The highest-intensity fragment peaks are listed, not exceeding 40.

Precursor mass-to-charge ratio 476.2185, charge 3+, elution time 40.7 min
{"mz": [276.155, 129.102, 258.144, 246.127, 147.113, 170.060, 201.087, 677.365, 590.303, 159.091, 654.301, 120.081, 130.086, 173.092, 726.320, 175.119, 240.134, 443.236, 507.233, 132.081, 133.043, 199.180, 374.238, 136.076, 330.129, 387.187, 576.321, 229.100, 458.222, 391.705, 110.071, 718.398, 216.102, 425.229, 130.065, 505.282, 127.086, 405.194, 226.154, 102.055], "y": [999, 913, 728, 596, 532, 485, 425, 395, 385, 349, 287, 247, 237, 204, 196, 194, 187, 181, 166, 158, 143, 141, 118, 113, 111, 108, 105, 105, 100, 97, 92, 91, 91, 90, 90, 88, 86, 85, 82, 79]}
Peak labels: y_1+ = 175.12, y_4+ = 507.23, y_5+ = 654.30, y_6++ = 391.71, y_4-CH4SO+ = 443.24, y_5-CH4SO+ = 590.30, y_6-CH4SO+ = 718.40, immonium E = 102.06, immonium F = 120.08, immonium W = 159.09
Sequence: WEDDVKFGM(ox)QR
Probability correct: 0.85
Alternatives: WDDDIKFGM(ox)QR 0.05
More than one sequence is compatible with the scan.
Mods: oxidation on M9
Monoisotopic mass: 1425.6347 Da
Mass error: -0.7 ppm
Matched intensity: 21%
Bond coverage: 4 of 10
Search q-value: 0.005
Source protein: Lipoxygenase domain-containing protein (DPMN_013206, A0A9D4S276)
Protein's organism: Dreissena polymorpha
Order not shown by the fragments: W1-V5, G8-Q10

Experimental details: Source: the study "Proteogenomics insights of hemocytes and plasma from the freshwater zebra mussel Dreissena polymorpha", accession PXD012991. The sample material stems from Dreissena polymorpha. The peptides come from proteins digested with trypsin. For these measurements the instrument was Q Exactive.